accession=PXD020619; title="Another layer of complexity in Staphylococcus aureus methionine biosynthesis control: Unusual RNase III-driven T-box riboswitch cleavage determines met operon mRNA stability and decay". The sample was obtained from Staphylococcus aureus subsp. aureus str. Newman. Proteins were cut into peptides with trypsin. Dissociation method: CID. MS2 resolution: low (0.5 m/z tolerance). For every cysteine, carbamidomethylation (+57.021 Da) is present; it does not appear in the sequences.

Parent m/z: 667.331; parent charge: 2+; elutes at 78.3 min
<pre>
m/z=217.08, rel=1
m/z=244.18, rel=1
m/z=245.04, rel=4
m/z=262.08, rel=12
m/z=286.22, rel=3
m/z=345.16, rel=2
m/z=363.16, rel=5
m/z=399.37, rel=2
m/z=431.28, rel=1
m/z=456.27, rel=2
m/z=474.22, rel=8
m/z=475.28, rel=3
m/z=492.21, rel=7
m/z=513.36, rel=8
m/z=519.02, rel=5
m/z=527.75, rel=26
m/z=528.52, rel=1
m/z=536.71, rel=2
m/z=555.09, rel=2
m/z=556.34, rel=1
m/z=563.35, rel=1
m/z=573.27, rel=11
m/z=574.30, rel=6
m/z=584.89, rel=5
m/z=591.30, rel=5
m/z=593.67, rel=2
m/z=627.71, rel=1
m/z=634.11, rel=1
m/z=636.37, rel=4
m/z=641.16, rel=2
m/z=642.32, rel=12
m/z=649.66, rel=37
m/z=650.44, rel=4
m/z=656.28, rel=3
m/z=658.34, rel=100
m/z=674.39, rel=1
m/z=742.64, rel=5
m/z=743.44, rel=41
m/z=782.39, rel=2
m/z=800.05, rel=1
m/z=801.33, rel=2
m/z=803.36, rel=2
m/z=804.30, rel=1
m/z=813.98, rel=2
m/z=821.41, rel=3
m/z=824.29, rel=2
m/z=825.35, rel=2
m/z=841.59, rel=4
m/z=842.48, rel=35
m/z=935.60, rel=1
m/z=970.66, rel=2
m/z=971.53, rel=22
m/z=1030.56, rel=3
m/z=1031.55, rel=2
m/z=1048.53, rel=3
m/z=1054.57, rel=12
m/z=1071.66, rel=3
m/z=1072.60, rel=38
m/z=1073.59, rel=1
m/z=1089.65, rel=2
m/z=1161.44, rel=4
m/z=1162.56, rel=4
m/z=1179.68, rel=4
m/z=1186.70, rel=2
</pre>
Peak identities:
m/z 286.22: y2 +MK[Label:13C(6)15N(2)]
m/z 513.36: y4 +NL
m/z 642.32: y5 +E
m/z 743.44: y6 +T
m/z 842.48: y7 +V
m/z 971.53: y8 +E
m/z 1072.60: y9 +T
m/z 1186.70: y10 +N
m/z 262.08: b2 +FN
m/z 363.16: b3 +T
m/z 492.21: b4 +E
m/z 591.30: b5 +V
m/z 821.41: b7 +TE
m/z 1048.53: b9 +NL
m/z 1179.68: b10 +M
m/z 1054.57: y9-H2O
m/z 527.75: y9-H2O++
m/z 245.04: b2-NH3
m/z 345.16: b3-H2O
m/z 474.22: b4-H2O
m/z 573.27: b5-H2O
m/z 674.39: b6-H2O
m/z 803.36: b7-H2O
m/z 1030.56: b9-H2O
m/z 1162.56: b10-NH3
m/z 658.34: p-H2O++
m/z 1073.59: y9 M+1
Ranking:
1. FNTEVTENLMK[Label:13C(6)15N(2)] (99%)
Formula: C51[13C]6H92N12[15N]2O20S | Calculated mass: 1332.6475 Da | Backbone bonds with an ion: 9 of 10 | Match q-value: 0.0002 | Protein: Large ribosomal subunit protein uL5 (rplE, A6QJ80) | Organism: Staphylococcus aureus | Observed mass: 1332.647 Da | Order not fixed by the main ion series: N8-L9